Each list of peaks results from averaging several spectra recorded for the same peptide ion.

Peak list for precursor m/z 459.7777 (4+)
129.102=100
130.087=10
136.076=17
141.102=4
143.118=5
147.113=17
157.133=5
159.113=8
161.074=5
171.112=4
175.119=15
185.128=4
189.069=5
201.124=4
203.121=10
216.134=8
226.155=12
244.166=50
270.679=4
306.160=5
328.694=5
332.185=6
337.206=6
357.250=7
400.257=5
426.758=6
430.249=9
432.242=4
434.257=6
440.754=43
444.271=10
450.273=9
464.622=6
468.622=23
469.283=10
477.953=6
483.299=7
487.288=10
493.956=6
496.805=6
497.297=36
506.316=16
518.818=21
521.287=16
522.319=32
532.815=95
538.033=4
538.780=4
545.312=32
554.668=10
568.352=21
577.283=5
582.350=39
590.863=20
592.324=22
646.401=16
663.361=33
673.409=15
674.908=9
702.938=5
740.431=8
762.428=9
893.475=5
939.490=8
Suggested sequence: RPERVIEIAVKGMLPK - very strong
Mods: none; Elemental formula: C82H146N24O21S; Source protein: Large ribosomal subunit protein uL13 (rplM, P0AA10); Taxon: Escherichia coli; Residues the ladder does not order: R1-E7
Fragment matches:
- 129.10: y1-H2O
- 130.09: y1-NH3
- 143.12: int(AV-CO)
- 147.11: y1
- 157.13: int(IA-CO)
- 161.07: int(GM-CO)
- 171.11: int(AV)
- 185.13: int(IA)
- 189.07: int(GM)
- 226.16: y2-H2O
- 244.17: y2
- 328.69: y6-NH3^2
- 337.21: y6^2
- 357.25: y3
- 430.25: int(KGML)
- 432.24: b7-NH3^2
- 440.75: b7^2
- 450.27: b12^3
- 493.96: b13^3
- 497.30: b8^2
- 532.82: b9^2
- 545.31: y5
- 582.35: b10^2
- 590.86: y11-H2O^2
- 646.40: b11^2
- 673.41: y6
- 674.91: b12^2
- 740.43: b13^2

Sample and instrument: organism=Escherichia coli. Spectra were acquired by HCD fragmentation.